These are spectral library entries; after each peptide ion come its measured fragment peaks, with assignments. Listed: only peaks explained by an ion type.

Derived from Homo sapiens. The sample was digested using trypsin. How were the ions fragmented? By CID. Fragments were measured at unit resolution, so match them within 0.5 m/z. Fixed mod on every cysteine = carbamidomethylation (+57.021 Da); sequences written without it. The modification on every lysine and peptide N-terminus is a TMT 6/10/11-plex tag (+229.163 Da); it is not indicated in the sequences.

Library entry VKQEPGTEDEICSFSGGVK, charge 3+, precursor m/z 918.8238
376.42 ... 22 "y(1)", 589.38 ... 31 "y(4)", 590.49 ... 9 "y(4) isotope", 676.41 ... 48 "y(5)", 721.88 ... 80 "b(9)++", 786.53 ... 100 "b(10)++ or a(3)", 823.54 ... 22 "y(6)", 843.24 ... 67 "b(11)++"
892.66 ... 14 "y(7)-H2O", 906.61 ... 21 "y(15)++", 910.61 ... 23 "y(7)", 911.61 ... 10 "y(7) isotope", 923.23 ... 13 "b(12)++", 943.68 ... 33 "b(4)", 944.70 ... 12 "b(4) isotope", 966.75 ... 17 "b(13)++"
1031.16 ... 44 "b(14)-H2O++", 1040.23 ... 37 "b(14)++", 1070.62 ... 49 "y(8)", 1071.66 ... 19 "y(8) isotope", 1083.56 ... 25 "b(15)++", 1112.22 ... 13 "b(16)++", 1140.83 ... 29 "b(17)++", 1183.71 ... 14 "y(9)"
1190.28 ... 27 "b(18)++", 1312.83 ... 21 "y(10)"
ID confidence: 99%